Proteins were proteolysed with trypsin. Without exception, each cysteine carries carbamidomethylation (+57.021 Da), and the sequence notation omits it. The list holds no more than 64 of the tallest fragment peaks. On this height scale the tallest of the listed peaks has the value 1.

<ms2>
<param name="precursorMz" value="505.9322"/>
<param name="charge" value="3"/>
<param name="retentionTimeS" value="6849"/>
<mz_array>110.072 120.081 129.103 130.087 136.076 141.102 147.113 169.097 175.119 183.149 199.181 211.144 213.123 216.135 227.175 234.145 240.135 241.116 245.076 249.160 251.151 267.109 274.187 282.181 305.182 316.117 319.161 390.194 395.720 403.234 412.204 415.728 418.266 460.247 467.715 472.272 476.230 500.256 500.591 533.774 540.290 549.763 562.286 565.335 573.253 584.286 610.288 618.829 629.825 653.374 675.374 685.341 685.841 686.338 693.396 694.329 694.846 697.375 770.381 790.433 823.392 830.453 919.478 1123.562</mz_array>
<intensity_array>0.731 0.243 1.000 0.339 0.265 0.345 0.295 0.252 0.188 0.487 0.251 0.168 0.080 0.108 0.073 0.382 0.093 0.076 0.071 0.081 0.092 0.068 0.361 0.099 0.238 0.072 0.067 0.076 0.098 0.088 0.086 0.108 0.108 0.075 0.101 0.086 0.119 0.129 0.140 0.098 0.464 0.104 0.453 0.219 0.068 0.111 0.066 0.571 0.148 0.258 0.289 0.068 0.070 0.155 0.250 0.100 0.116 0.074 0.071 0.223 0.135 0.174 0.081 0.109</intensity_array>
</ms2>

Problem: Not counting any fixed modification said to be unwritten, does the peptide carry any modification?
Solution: No, none.

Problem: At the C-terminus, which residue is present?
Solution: Lysine [K].

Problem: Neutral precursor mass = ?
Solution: Computed: 1514.775 Da. Method: (m/z − 1.00728) × 3.

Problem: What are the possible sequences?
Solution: KEADELHQFLASK [0.99]

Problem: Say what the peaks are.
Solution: 147.113 = y1, 234.145 = y2, 305.182 = y3, 418.266 = y4, 565.335 = y5, 693.396 = y6, 830.453 = y7, 415.728 = y7 2+, 472.272 = y8 2+, 629.825 = y11 2+, 573.253 = b5, 686.338 = b6, 823.392 = b7, 412.204 = b7 2+, 476.230 = b8 2+, 549.763 = b9 2+, 685.341 = b12 2+, 129.103 = y1-H2O, 130.087 = y1-NH3, 216.135 = y2-H2O, 240.135 = b2-H2O, 241.116 = b2-NH3, 467.715 = b8-NH3 2+, 500.256 = prec-NH3 3+, 245.076 = internal-DE, 251.151 = internal-LH, 110.072 = immonium H, 120.081 = immonium F, 500.591 = prec-NH3 3+ 13C, 685.841 = b12 2+ 13C
Further peaks fit a co-eluting peptide: APILGFEHIHEVR (3+), giving 169.097 = b2, 175.119 = y1, 274.187 = y2, 282.181 = b3, 540.290 = y4, 653.374 = y5, 790.433 = y6, 919.478 = y7, 1123.562 = y9